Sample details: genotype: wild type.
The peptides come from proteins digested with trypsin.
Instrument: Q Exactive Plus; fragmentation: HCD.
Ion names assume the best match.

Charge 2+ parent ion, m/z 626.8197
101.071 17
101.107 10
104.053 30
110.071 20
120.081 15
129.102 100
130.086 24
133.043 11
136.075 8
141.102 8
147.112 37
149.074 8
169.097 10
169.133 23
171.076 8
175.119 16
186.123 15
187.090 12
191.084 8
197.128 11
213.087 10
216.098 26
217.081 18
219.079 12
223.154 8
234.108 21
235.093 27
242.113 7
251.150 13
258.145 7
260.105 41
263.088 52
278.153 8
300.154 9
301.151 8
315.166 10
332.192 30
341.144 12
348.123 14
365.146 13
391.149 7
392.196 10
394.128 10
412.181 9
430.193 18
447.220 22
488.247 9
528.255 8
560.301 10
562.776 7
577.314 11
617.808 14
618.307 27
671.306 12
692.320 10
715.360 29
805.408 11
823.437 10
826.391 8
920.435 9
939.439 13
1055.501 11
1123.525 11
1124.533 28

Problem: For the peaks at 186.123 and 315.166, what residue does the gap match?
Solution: The interval measures 129.043 and matches glutamate (E), residue mass 129.043.

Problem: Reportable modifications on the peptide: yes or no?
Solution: Yes. To be listed: carbamidomethylation on K7.

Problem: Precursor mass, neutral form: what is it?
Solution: 1251.625 Da, which is the difference m/z − 1.00728 multiplied by 2.

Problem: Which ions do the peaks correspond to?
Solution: y1 at 147.112, y2 at 278.153, y3 at 392.196, y4 at 577.314, y9 at 1124.533, y9^2 at 562.776, b2 at 186.123, b3 at 315.166, b4 at 430.193, b8^2 at 488.247, y1-18 at 129.102, y1-17 at 130.086, b2-17 at 169.097, b4-18 at 412.181, a1 at 101.107, precursor-17^2 at 618.307, M immonium at 104.053, F immonium at 120.081

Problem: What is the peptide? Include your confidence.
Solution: KGEDFVK(cam)NMK - 0.90